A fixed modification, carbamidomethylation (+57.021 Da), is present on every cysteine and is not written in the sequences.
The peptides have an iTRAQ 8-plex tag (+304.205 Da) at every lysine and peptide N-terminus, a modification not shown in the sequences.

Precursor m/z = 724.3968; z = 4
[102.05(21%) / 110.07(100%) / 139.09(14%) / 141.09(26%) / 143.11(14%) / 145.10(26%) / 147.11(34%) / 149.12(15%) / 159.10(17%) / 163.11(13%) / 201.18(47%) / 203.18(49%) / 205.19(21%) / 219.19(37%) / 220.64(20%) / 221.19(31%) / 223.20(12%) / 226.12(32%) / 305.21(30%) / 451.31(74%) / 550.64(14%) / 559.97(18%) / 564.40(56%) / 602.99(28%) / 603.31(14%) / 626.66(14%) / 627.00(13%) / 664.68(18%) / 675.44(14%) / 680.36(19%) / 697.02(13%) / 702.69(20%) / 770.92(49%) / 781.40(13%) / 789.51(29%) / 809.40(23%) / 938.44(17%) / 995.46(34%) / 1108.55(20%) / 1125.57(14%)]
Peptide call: Q(-nh3)TYEEGLKHEANNPQLK
Posterior probability: 0.70
Fragment assignments: 110.07: H immonium, 451.31: y1, 564.40: y2, 770.92: b8²⁺, 995.46: b6, 226.12: int. PQ, 789.51: y4, 602.99: b10³⁺, 809.40: b4, 102.05: E immonium, 702.69: b13³⁺, 1108.55: b7, 680.36: b3, 559.97: b9³⁺, 664.68: b12³⁺, 938.44: b5, 626.66: b11³⁺, 675.44: y3-NH3

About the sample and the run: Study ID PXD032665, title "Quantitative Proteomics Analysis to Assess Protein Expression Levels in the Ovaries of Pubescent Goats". Material from Capra hircus was analysed. Experimental condition: strain: Anhui white goat; material: ovary; itraq mix: prepubertal and pubertal ovaries. Proteins were subjected to digestion with trypsin. The spectra were recorded on Q Exactive HF.